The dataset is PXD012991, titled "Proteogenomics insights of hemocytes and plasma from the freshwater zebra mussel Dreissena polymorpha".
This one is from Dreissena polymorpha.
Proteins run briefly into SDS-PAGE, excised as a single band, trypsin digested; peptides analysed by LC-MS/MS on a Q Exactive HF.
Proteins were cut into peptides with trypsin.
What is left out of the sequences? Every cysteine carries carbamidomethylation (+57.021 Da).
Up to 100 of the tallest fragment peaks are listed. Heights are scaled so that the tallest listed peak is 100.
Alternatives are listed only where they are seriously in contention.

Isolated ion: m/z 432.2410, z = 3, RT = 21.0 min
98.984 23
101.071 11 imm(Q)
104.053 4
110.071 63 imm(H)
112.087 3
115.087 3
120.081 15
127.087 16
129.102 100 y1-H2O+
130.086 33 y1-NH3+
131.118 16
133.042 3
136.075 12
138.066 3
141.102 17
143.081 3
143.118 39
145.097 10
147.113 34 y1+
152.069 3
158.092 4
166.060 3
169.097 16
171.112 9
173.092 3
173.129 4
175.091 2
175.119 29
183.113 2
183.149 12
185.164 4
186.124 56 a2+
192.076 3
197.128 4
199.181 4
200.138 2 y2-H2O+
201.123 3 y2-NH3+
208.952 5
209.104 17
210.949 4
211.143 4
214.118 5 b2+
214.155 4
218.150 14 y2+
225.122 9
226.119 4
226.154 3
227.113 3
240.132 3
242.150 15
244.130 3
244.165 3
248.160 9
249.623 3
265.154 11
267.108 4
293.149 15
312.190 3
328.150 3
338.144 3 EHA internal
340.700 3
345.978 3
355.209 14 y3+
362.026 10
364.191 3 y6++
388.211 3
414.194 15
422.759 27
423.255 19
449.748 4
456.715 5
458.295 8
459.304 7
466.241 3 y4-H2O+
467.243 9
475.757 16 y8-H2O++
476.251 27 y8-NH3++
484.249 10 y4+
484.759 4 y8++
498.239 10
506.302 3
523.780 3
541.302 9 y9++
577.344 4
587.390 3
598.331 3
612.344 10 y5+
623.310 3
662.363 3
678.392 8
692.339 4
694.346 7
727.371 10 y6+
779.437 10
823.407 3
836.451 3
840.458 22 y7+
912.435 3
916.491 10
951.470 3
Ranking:
- NVIQLDKEHAK 99%
Mass error: -2.3 ppm
Explained intensity: 43%
Protein match: IMD domain-containing protein (DPMN_177217, A0A9D4EBR3)
Protein positions: 94-104
Neutral mass: 1293.701 Da
Stretches of unproven order: N1-V2